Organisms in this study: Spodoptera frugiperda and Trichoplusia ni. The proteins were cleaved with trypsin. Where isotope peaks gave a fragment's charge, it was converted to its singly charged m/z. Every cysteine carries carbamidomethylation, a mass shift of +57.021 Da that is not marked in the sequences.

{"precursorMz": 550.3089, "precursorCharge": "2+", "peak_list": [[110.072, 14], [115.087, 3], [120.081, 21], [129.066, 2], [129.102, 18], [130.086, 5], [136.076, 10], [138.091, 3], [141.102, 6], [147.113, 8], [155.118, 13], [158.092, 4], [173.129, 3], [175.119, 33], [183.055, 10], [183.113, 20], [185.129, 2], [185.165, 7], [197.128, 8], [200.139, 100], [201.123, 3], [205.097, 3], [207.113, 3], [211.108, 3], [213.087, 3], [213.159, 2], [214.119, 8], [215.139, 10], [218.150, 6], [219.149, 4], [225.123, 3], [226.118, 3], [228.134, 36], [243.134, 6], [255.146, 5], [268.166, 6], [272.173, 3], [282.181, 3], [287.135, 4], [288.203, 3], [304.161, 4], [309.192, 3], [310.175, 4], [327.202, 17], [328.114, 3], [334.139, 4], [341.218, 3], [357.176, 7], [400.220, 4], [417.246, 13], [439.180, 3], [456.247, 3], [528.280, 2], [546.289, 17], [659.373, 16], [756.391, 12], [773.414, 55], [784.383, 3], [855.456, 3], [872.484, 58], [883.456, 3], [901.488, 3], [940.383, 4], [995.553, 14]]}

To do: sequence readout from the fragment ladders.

The precursor's neutral mass is 1098.603 Da, given m/z 550.3089 and charge 2+.

y series from the C-terminal end, starting value H2O + H+ (19.018):
y1 175.119: +156.101 = R
y2 304.161: +129.042 = E
y3 417.246: +113.085 = L/I
y4 546.289: +129.043 = E
y5 659.373: +113.084 = L/I
y6 773.414: +114.041 = N
y7 872.484: +99.070 = V
Between the last y ion and the whole peptide (MH+): 227.13 = a gap (could be A + R, or L/I + N, or Q + V, in either order)

The b series is read from the N-terminus and starts from a proton (1.007):
b2 228.134: +227.127 = a gap (could be A + R, or L/I + N, or Q + V, in either order)
b3 327.202: +99.068 = V

Reading, N- to C-terminus: <227.127>VNLELER (unresolved stretches are given as masses). Leu and Ile weigh the same, so both are written L.

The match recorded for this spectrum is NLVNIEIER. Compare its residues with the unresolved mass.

Gap 227.127 -> NL (227.127)
The peptide's calculated mass is 1098.603 Da.

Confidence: 99%
Peak labels: 158.092 (y1-NH3), 175.119 (y1), 185.165 (internal-LV-CO), 200.139 (a2), 211.108 (b2-NH3), 213.159 (internal-LV), 214.119 (internal-VN), 215.139 (internal-IE-CO), 225.123 (internal-IE-H2O), 228.134 (b2), 243.134 (internal-IE), 287.135 (y2-NH3), 304.161 (y2), 309.192 (b3-H2O), 310.175 (b3-NH3), 327.202 (b3), 357.176 (internal-NIE), 400.220 (y3-NH3), 417.246 (y3), 456.247 (internal-VNIE), 528.280 (y4-H2O), 546.289 (y4), 659.373 (y5), 756.391 (y6-NH3), 773.414 (y6), 855.456 (y7-NH3), 872.484 (y7)